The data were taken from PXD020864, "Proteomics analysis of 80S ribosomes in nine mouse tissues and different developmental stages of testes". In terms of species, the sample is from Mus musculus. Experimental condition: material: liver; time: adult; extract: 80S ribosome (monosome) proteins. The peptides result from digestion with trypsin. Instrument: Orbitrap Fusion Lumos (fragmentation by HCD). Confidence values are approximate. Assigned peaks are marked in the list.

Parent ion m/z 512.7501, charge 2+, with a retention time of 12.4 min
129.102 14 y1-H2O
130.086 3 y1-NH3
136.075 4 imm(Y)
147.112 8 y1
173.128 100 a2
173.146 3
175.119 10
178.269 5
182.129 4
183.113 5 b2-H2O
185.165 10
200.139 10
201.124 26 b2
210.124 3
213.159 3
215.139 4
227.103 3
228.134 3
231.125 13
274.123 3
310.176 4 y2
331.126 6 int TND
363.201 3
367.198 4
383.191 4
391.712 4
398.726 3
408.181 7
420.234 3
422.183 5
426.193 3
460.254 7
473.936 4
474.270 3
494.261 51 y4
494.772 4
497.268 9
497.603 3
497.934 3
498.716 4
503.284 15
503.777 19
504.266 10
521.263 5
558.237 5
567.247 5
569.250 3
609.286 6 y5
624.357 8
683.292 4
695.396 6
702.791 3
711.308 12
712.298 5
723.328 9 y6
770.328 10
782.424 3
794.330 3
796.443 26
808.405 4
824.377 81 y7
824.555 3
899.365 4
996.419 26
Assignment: TVTNDPSYK
Estimated confidence: 0.99
Alternative assignments: none
Calculated mass: 1023.4873 Da | Precursor mass error: -1.6 ppm | Species: Mus musculus | Stretches of unproven order: T1-V2, P6-S7
Another precursor seems to contribute: IC(cam)KHPESNFC(cam)SR/3 at m/z 512.23, with y1 175.12, b2 274.12, y3 422.18, y4 569.25, y5 683.29, y6 770.33, y7 899.37, y8 996.42